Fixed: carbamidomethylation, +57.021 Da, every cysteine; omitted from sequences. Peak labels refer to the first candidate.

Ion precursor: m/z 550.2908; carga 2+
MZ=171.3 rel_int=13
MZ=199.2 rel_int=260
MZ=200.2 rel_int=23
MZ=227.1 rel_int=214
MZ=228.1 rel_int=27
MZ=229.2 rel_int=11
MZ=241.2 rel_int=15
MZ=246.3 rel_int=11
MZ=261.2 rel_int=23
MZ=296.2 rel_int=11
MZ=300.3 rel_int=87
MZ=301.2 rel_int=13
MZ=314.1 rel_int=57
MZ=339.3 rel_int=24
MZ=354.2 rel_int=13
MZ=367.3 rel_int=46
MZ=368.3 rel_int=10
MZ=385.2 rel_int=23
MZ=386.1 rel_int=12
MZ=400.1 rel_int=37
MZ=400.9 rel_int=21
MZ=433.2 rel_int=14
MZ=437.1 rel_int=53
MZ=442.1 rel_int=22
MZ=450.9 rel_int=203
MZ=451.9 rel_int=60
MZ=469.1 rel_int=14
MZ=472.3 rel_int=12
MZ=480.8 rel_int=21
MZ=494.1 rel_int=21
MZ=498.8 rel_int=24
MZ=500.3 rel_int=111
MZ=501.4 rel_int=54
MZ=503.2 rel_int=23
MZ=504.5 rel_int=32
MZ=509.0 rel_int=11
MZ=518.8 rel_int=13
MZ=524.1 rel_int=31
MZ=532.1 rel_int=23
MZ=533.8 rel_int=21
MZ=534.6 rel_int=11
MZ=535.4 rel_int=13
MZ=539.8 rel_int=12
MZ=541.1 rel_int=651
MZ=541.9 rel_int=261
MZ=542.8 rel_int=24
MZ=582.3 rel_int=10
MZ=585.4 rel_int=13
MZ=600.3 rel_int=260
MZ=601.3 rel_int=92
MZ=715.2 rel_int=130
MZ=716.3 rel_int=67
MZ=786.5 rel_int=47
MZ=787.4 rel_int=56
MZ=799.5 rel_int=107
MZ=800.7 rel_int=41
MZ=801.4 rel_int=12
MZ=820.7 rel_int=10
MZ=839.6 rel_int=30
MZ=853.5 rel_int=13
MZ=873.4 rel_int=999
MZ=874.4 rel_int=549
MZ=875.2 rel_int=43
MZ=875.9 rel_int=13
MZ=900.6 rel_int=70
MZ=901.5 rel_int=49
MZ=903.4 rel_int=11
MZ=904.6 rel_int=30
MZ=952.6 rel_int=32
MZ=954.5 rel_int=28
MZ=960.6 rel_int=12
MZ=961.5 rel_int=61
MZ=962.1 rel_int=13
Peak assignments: {"a2": 199.2, "b2": 227.1, "y2": 261.2, "b4-H2O": 367.3, "b4-H2O iso1": 368.3, "b4": 385.2, "b5": 500.3, "y5": 503.2, "p-H2O++": 541.1, "y6": 600.3, "y6 iso1": 601.3, "y7": 715.2, "y7 iso1": 716.3, "y8": 786.5, "b9": 839.6, "y9": 873.4, "y9 iso1": 874.4}
Match: LISADPNGANK - high, 99%
Modifications: none; Molecular formula: C46H78N14O17; Precursor error: +0.1 ppm; Explained intensity: 64%; Residues the ladder does not order: N7-A9, N10-K11

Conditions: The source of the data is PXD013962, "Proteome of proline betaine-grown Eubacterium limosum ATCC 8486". Sample from Eubacterium limosum. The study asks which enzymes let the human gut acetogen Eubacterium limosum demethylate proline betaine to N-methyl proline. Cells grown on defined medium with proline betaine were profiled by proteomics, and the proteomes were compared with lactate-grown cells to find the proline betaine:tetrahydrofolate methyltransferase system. Experimental condition: strain: ATCC 8486; material: cells; medium: defined medium with 50 mM proline betaine; treatment: growth substrate proline betaine. Enzyme used for proteolysis: trypsin. The spectra were recorded on Orbitrap Fusion. The fragment scans are low resolution (about ±0.5 m/z).